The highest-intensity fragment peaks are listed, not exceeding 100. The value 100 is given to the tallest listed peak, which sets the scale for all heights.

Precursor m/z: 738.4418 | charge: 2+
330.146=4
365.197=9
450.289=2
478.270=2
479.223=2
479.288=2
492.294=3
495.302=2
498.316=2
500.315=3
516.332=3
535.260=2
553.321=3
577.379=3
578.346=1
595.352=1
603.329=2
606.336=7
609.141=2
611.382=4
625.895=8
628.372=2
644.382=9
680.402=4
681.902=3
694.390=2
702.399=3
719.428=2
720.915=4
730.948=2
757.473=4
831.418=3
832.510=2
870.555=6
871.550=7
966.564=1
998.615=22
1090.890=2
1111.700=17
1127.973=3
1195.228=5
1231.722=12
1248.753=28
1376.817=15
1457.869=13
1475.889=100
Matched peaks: 516.332: y4, 644.382: y5, 757.473: y6, 870.555: y7, 998.615: y8, 1111.700: y9, 1248.753: y10, 1376.817: y11, 365.197: b3, 478.270: b4, 606.336: b5, 719.428: b6, 832.510: b7, 498.316: y4-H2O, 1231.722: y10-NH3, 680.402: y11-NH3++, 702.399: b6-NH3, 578.346: a5, 1475.889: precursor, 492.294: int HIQL
Matches:
- VQHIQLLQKNVR (99%)
Formula: C65H114N22O17 | Theoretical neutral mass: 1474.8732 Da | Mass error: -2.8 ppm | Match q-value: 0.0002 | Protein match: Fibrinogen alpha chain (FGA, P02671) | Species: Homo sapiens

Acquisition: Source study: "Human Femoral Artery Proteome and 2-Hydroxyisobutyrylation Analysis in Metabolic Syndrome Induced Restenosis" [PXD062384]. The sample is from Homo sapiens. Tissue ground in liquid nitrogen, lysed in Triton X-100 buffer with protease inhibitors, acetone precipitated, trypsin digested, reduced and alkylated, desalted on Strata X SPE; Khib peptide enrichment for the modification analysis; timsTOF Pro LC-MS/MS. Enzymatic digestion was performed using trypsin. MS used: timsTOF Pro. Fragment m/z values are singly charged equivalents where a charge could be assigned, and as recorded otherwise.